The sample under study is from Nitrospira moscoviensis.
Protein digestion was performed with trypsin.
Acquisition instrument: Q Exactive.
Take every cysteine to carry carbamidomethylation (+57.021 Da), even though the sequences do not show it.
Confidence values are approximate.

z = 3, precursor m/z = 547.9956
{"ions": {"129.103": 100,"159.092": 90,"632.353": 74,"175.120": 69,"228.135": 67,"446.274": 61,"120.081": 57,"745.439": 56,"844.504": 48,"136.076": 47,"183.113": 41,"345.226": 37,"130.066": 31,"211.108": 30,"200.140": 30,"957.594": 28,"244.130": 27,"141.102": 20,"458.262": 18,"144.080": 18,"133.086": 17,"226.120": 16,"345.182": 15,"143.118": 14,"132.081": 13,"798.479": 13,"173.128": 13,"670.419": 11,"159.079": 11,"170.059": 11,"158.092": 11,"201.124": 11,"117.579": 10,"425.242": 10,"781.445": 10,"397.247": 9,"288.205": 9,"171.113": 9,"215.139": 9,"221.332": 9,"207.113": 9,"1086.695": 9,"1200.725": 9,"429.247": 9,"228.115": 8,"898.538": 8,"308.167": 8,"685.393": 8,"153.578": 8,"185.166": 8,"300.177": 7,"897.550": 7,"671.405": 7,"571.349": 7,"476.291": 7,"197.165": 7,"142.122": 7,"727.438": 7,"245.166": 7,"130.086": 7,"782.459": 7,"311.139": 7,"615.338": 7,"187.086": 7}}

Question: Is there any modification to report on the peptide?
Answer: No, none.

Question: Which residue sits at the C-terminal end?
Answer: R = arginine.

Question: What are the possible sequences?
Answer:
#1 LNLTDKIVLWTGLR - 0.99

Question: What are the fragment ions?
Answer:
143.12	int. GL-CO
158.09	y1-NH3
159.08	int. TG
159.09	W immonium
171.11	int. GL
175.12	y1
200.14	a2
211.11	b2-NH3
215.14	int. LT
228.14	b2
244.13	int. DK
288.21	y2
308.17	y5-NH3++
345.23	y3
425.24	b4-NH3
429.25	y4-NH3
446.27	y4
458.26	int. LTDK
632.35	y5
685.39	b6
745.44	y6
781.45	b7-NH3
798.48	b7
844.50	y7
897.55	b8
957.59	y8
1200.73	y10

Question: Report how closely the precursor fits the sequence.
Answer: Error +2.2 ppm vs. calculated m/z 547.9944.

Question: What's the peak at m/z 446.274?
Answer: The ion y4 gives the peak at m/z 446.274; it corresponds to the last 4 residues (TGLR), charge 1+.

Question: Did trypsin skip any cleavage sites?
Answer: 1 missed: after K6.